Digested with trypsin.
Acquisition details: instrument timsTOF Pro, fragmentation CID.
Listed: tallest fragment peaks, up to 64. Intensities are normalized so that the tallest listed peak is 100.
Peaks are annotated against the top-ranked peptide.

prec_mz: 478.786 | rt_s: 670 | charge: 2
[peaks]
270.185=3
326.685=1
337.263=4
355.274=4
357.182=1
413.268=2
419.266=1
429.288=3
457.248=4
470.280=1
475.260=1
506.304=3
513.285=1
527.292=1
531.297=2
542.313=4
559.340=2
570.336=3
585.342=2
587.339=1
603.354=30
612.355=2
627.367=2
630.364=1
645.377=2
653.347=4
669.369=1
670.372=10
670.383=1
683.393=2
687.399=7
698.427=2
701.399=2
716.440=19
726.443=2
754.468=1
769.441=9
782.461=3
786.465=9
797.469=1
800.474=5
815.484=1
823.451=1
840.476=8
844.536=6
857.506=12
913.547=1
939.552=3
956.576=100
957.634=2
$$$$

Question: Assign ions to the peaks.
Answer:
b3	270.185
int. VQE	357.182
y3-NH3	413.268
precursor-NH3++	470.280
int. QEVR	513.285
b5	527.292
y4-NH3	542.313
y4	559.340
y5-NH3	670.372
y5	687.399
a7	754.468
y6-NH3	769.441
b7	782.461
y6	786.465
y7-NH3	840.476
y7	857.506
precursor	956.576

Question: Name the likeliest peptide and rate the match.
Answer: VAVQEVRR, 0.99

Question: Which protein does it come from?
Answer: Stromal processing peptidase, chloroplastic (SPP, Q9FIH8), residues 573 to 580; the same sequence is also encoded elsewhere (other genes: 3).

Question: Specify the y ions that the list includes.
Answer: y4, y5, y6 and y7.